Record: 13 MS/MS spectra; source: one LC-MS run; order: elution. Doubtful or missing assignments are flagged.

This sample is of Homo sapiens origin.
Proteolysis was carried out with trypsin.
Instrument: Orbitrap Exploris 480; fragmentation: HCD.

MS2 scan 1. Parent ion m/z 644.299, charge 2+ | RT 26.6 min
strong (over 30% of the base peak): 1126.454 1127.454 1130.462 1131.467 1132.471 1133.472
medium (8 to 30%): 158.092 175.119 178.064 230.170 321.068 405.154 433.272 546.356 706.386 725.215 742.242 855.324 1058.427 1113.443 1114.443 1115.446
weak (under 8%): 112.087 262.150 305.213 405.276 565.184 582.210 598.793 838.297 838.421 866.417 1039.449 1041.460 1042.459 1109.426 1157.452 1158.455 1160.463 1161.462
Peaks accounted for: 175.119: y(1), 262.150: y(2), 582.210: y(4), 742.242: y(5), 855.324: y(6), 433.272: b(1), 546.356: b(2), 706.386: b(3), 866.417: b(4), 158.092: y(1)-NH3, 405.154: y(3)-NH3, 565.184: y(4)-NH3, 725.215: y(5)-NH3, 838.297: y(6)-NH3, 405.276: a(1), 838.421: a(4), 112.087: R-NH3 immonium, 305.213: intact tag
ID: (+304.21)-QIC(+57.02)C(+57.02)C(+57.02)SR (99%)
Backbone bonds with an ion: 6 of 6

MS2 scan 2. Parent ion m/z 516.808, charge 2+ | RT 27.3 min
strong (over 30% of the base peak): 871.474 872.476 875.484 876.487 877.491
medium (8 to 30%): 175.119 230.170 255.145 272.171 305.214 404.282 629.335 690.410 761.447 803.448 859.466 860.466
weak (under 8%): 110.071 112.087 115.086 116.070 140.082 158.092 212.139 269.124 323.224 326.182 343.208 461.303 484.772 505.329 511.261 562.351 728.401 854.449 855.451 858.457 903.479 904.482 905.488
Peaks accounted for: 175.119: y(1), 272.171: y(2), 343.208: y(3), 629.335: y(6), 404.282: b(1), 461.303: b(2), 562.351: b(3), 690.410: b(4), 761.447: b(5), 158.092: y(1)-NH3, 255.145: y(2)-NH3, 326.182: y(3)-NH3, 112.087: R-NH3 immonium, 305.214: intact tag
ID: (+304.21)-VGTQAPR (99%)
Backbone bonds with an ion: 6 of 6

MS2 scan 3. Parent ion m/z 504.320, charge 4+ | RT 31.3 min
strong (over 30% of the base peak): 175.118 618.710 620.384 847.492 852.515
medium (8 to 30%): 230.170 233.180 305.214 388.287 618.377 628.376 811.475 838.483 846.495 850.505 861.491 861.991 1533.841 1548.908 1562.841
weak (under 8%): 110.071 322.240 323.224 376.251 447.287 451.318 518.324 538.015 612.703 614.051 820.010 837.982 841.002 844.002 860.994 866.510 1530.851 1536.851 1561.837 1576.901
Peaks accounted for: 175.118: y(1), 820.010: y(9)++, 376.251: b(1), 447.287: b(2), 518.324: b(3), 538.015: b(7)+++, 614.051: b(9)+++, 305.214: intact tag
ID: (+304.21)-AAATQK(+304.21)K(+304.21)VER (90%)
Backbone bonds with an ion: 5 of 9

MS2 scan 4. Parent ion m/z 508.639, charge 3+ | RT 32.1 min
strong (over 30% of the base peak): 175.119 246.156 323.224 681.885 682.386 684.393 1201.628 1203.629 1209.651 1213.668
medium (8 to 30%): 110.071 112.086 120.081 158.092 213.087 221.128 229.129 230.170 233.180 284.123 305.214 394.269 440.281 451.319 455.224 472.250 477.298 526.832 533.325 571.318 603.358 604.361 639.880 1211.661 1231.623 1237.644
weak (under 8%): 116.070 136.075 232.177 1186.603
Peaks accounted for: 175.119: y(1), 246.156: y(2), 472.250: y(4), 571.318: y(5), 477.298: b(3)++, 526.832: b(4)++, 639.880: b(6)++, 158.092: y(1)-NH3, 229.129: y(2)-NH3, 455.224: y(4)-NH3, 112.086: R-NH3 immonium, 305.214: intact tag
ID: (+304.21)-SK(+304.21)EVPEAR (95%)
Backbone bonds with an ion: 4 of 7

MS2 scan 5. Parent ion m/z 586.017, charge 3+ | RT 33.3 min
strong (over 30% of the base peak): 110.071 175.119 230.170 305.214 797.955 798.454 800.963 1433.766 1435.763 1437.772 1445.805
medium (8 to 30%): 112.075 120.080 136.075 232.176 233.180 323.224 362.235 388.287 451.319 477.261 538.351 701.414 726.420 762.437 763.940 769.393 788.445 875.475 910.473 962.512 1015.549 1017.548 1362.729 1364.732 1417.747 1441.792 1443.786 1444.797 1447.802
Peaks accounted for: 451.319: y(1), 538.351: y(2), 701.414: y(3), 788.445: y(4), 875.475: y(5), 962.512: y(6), 362.235: b(1), 136.075: Y immonium, 305.214: intact tag
ID: (+304.21)-GK(+304.21)SSSYSK(+304.21) (90%)
Backbone bonds with an ion: 7 of 7

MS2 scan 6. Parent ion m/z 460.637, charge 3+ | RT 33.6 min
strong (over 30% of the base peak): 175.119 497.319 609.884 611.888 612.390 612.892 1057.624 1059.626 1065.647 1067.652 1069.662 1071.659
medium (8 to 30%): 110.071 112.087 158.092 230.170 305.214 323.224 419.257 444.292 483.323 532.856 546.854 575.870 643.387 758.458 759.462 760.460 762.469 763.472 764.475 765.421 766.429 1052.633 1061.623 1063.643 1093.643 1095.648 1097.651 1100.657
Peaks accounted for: 175.119: y(1), 643.387: y(6), 497.319: b(4)++, 546.854: b(5)++, 158.092: y(1)-NH3, 112.087: R-NH3 immonium, 305.214: intact tag
ID: (+304.21)-K(+304.21)AGQVIR (98%)
Backbone bonds with an ion: 4 of 6

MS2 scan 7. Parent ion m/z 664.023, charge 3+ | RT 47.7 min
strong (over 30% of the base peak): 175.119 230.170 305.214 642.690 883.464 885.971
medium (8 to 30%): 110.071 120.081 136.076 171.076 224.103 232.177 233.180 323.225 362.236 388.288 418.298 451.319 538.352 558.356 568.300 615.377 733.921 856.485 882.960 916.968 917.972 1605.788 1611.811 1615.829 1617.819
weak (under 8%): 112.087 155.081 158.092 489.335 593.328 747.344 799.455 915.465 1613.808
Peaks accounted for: 175.119: y(1), 418.298: b(1), 489.335: b(2), 733.921: b(8)++, 158.092: y(1)-NH3, 747.344: y(7)-CH4SO, 642.690: parent-CH4SO+++, 112.087: R-NH3 immonium, 305.214: intact tag
ID: (+304.21)-LAEK(+304.21)EETGM(+15.99)AMR (65%); alternatively (+304.21)-LAEK(+304.21)EETGMAM(+15.99)R (25%)

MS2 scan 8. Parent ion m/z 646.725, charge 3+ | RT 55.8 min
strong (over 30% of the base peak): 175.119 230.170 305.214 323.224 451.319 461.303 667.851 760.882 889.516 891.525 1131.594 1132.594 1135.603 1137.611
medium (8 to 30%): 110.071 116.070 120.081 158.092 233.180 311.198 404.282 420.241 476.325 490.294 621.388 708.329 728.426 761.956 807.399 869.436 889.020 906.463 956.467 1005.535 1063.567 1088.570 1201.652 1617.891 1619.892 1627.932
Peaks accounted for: 175.119: y(1), 1088.570: y(9), 1201.652: y(10), 476.325: b(3)++, 761.956: b(8)++, 158.092: y(1)-NH3, 305.214: intact tag
ID: (+304.21)-K(+304.21)LTISEQNIQR (90%)
Backbone bonds with an ion: 5 of 10

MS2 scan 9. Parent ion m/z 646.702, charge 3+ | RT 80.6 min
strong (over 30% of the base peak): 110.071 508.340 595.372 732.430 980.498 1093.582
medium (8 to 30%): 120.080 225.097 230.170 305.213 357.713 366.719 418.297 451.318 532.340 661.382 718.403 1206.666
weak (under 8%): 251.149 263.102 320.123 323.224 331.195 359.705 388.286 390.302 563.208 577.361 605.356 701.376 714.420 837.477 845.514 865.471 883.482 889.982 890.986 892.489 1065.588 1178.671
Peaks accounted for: 451.318: y(1), 508.340: y(2), 595.372: y(3), 732.430: y(4), 366.719: y(4)++, 845.514: y(5), 418.297: b(1), 532.340: b(2), 661.382: b(3), 718.403: b(4), 865.471: b(5), 980.498: b(6), 1093.582: b(7), 1206.666: b(8), 577.361: y(3)-H2O, 714.420: y(4)-H2O, 357.713: y(4)-H2O++, 701.376: b(4)-NH3, 390.302: a(1), 837.477: a(5), 1065.588: a(7), 1178.671: a(8), 225.097: int(HS), 251.149: int(LH), 263.102: int(FD), 320.123: int(GFD), 110.071: H immonium, 120.080: F immonium, 305.213: intact tag
ID: (+304.21)-INEGFDLLHSGK(+304.21) (99%)
Backbone bonds with an ion: 11 of 11

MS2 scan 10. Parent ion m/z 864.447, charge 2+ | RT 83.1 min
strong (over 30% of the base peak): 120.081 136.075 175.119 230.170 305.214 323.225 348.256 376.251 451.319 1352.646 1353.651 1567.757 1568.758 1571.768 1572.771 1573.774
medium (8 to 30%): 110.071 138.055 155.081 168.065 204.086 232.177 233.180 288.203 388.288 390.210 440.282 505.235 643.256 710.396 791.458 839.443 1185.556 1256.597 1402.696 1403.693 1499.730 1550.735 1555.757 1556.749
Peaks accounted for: 175.119: y(1), 288.203: y(2), 710.396: y(5), 839.443: y(6), 1352.646: y(11), 376.251: b(1), 348.256: a(1), 643.256: int(PASEEE), 120.081: F immonium, 305.214: intact tag
ID: (+304.21)-APASEEEFQFLR (90%)
Backbone bonds with an ion: 5 of 11

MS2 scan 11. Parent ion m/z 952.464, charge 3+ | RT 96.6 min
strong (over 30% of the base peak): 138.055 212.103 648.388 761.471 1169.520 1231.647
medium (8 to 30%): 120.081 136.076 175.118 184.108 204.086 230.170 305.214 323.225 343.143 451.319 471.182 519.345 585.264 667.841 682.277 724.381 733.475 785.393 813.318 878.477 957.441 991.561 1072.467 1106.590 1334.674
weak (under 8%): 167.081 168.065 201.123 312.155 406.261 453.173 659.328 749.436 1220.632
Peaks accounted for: 175.118: y(1), 785.393: y(6), 957.441: y(8), 1072.467: y(9), 1169.520: y(10), 585.264: y(10)++, 406.261: b(1), 519.345: b(2), 648.388: b(3), 761.471: b(4), 1231.647: b(9), 733.475: a(4), 184.108: int(PN-CO), 212.103: int(PN), 343.143: int(PNM), 471.182: int(PGNSD), 120.081: F immonium, 136.076: Y immonium, 305.214: intact tag
ID: (+304.21)-TLEIPGNSDPNMIPDGDFNSYVR (90%)
Backbone bonds with an ion: 10 of 22

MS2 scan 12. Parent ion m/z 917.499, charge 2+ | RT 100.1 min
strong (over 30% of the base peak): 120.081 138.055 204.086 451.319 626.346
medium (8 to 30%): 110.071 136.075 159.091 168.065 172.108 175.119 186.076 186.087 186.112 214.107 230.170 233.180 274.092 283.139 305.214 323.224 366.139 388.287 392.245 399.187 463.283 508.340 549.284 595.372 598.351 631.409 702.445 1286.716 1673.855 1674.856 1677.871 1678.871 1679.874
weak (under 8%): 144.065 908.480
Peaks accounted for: 175.119: y(1), 549.284: b(2), 908.480: parent-H2O++, 120.081: F immonium, 136.075: Y immonium, 305.214: intact tag
ID: (+304.21)-EDFTSLSLVLYSR (60%)

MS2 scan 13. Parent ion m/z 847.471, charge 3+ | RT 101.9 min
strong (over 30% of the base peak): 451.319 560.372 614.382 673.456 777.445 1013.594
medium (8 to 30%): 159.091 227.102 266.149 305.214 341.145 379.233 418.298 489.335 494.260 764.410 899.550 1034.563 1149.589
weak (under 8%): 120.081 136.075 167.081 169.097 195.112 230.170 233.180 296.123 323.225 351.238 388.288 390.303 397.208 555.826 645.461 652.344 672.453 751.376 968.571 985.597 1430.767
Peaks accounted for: 451.319: y(1), 614.382: y(2), 777.445: y(3), 1034.563: y(5), 1149.589: y(6), 1430.767: y(9), 764.410: y(10)++, 418.298: b(1), 489.335: b(2), 560.372: b(3), 673.456: b(4), 899.550: b(6), 1013.594: b(7), 390.303: a(1), 645.461: a(4), 985.597: a(7), 169.097: int(PA), 195.112: int(PP), 227.102: int(PE), 266.149: int(PPA), 341.145: int(PEN), 379.233: int(PPAI), 397.208: int(PAID), 494.260: int(PPAID), 136.075: Y immonium, 159.091: W immonium, 305.214: intact tag
ID: (+304.21)-LAALPENPPAIDWAYYK(+304.21) (99%)
Backbone bonds with an ion: 12 of 16